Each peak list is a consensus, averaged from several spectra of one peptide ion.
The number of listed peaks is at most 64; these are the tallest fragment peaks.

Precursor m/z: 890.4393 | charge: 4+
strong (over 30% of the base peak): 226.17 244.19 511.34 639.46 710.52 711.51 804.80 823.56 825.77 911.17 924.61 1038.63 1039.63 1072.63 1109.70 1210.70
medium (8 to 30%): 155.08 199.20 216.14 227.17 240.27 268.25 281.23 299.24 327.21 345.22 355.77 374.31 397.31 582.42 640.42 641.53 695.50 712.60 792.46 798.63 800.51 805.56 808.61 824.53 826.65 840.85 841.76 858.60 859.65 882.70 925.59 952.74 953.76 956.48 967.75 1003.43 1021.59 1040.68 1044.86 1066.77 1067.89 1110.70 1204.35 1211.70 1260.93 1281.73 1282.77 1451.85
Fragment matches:
- y4, 374.31
- y5, 511.34
- y6, 582.42
- y7, 639.46
- y8, 710.52
- y8^2, 355.77
- y9, 823.56
- y10, 924.61
- y11, 1038.63
- y12, 1109.70
- y13, 1210.70
- y14, 1281.73
- y16, 1451.85
- y24^2, 1204.35
- y25^2, 1260.93
- y32^3, 1072.63
- b2, 244.19
- b3, 345.22
- y20-18^2, 952.74
- b2-18, 226.17
- b3-18, 327.21
- a2, 216.14
- y18^2 or y25^3, 840.85
- b10-18 or y11-17, 1021.59
- y7 iso1, 640.42
- y8 iso1, 711.51
- y9 iso1, 824.53
- y10 iso1, 925.59
- y12 iso1, 1110.70
- y13 iso1, 1211.70
- y14 iso1, 1282.77
Matches: {"ENTPGIENAIISTHC[+57.0215]QNDLGLATANTLAGAHAGAR": "very high"}
Modified residues: carbamidomethylation on C15
Share of listed intensity explained: 61%
Bond coverage: 16 of 34

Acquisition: Material from Zea mays was analysed. Fragmentation | HCD. Fragment tolerance: 0.5 m/z.